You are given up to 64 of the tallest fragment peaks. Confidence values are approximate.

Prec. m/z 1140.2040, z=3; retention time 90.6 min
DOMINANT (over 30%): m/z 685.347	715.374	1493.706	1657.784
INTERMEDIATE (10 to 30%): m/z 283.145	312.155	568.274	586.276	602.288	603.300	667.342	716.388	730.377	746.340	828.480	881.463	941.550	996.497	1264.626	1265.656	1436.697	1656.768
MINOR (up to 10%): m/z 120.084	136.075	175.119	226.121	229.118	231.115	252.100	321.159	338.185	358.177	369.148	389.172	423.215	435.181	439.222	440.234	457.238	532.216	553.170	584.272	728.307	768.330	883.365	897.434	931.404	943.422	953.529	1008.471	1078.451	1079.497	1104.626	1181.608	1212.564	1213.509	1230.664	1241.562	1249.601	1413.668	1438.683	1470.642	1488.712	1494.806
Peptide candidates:
* VEGGDKVPVDPSSYGQFYGGDC(cam)YLILYTYR, high
Modifications: carbamidomethylation on C22
Formula: C156H224N36O49S
Precursor error: +1.1 ppm
Bond coverage: 16 of 29
Order not fixed by the main ion series: V1-E2, G3-K6, P8-V9, P11-F17, G20-D21
Peak assignments:
mz,ion
120.084,immonium F
136.075,immonium Y
175.119,y1+
229.118,b2+
312.155,internal PVD
321.159,y2-NH3+
338.185,y2+
439.222,y3+
568.274,b6-H2O+
584.272,y4-H2O+
586.276,b6+
602.288,y4+
667.342,b7-H2O+
685.347,b7+
715.374,y5+
881.463,b9+
941.550,y7+
996.497,b10+
1104.626,y8+
1249.601,b13-H2O+
1264.626,y9+
1413.668,b14-NH3+
1436.697,y11+
1493.706,y12+
1656.768,y13+

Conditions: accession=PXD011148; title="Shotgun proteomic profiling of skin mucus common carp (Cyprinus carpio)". The specimen is from Cyprinus carpio. The sample: material: skin mucus; treatment: Ichthyophthirius multifiliis exposure by cohabitation; time: 1 day post-exposure; group: exposed 1 day. Proteolytic enzyme: trypsin. Acquisition was done on TripleTOF 5600.